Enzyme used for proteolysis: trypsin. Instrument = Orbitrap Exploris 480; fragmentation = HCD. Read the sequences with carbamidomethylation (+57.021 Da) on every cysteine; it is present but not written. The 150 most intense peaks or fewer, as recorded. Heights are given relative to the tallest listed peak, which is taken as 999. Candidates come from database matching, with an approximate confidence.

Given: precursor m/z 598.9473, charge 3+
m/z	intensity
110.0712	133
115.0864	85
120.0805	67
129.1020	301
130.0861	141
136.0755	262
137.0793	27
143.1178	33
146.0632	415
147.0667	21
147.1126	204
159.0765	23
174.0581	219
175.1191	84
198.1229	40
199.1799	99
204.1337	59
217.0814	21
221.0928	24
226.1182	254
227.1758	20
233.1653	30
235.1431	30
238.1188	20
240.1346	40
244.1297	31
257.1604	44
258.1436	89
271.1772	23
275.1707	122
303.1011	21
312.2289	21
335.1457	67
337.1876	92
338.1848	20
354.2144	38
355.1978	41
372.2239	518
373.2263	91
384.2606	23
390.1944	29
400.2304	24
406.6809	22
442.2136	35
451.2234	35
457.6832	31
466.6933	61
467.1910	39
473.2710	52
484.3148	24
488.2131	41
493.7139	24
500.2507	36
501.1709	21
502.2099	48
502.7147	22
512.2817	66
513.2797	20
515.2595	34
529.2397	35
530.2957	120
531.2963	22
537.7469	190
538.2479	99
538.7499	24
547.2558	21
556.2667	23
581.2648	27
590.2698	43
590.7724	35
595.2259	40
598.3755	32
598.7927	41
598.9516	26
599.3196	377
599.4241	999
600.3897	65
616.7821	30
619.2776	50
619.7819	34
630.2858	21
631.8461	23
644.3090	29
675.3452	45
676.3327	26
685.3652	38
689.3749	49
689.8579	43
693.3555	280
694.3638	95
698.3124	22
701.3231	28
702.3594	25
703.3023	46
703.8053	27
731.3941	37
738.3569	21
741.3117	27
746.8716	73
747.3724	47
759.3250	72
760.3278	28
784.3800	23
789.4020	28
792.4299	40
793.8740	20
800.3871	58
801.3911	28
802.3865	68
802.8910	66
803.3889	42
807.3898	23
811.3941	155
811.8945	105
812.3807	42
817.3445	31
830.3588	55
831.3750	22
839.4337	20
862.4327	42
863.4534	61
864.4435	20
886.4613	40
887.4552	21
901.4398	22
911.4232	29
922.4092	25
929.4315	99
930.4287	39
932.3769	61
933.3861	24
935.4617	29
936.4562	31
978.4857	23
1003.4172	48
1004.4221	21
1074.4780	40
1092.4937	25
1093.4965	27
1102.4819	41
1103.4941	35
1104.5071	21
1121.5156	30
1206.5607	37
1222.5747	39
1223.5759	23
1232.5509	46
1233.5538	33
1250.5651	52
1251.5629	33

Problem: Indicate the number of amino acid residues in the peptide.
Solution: It contains 15 residues.

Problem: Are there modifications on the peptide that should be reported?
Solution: Affirmative: acetylation on the N-terminus.

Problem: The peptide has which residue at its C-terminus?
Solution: That is lysine (K).

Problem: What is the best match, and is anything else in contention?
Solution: (ac)-MEDDRKDAVYGTPQK 99%

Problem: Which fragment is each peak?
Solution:
129.1020,y1-H2O
130.0861,y1-NH3
136.0755,immonium Y
137.0793,immonium Y 13C
146.0632,a1
147.0667,a1 13C
147.1126,y1
159.0765,GT internal
174.0581,b1
198.1229,PQ-CO internal
221.0928,YG internal
226.1182,PQ internal
244.1297,KD internal
257.1604,y2-H2O
258.1436,y2-NH3
275.1707,y2
303.1011,b2
354.2144,y3-H2O
355.1978,y3-NH3
372.2239,y3
373.2263,y3 13C
400.2304,DRK internal
457.6832,b7-H2O++
466.6933,b7++
467.1910,b7++ 13C
473.2710,y4
502.2099,b8++
502.7147,b8++ 13C
512.2817,y5-H2O
515.2595,DDRK internal
530.2957,y5
531.2963,y5 13C
598.9516,p+++
631.8461,y11++
675.3452,y6-H2O
676.3327,y6-NH3
693.3555,y6
694.3638,y6 13C
703.3023,b12-H2O++
703.8053,b12-H2O++ 13C
738.3569,y13-NH3++
746.8716,y13++
747.3724,y13++ 13C
792.4299,y7
802.3865,y14-H2O++
802.8910,y14-H2O++ 13C
803.3889,y14-H2O++ 13C2
811.3941,y14++
811.8945,y14++ 13C
817.3445,b6
863.4534,y8
932.3769,b7
933.3861,b7 13C
978.4857,y9
1003.4172,b8
1004.4221,b8 13C
1102.4819,b9
1103.4941,b9 13C
1104.5071,b9 13C2

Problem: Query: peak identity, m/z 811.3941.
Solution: The peak at m/z 811.3941 belongs to y14++, i.e. the last 14 residues (EDDRKDAVYGTPQK), charge 2+.

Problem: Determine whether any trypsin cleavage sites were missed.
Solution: 2: after R5 and K6.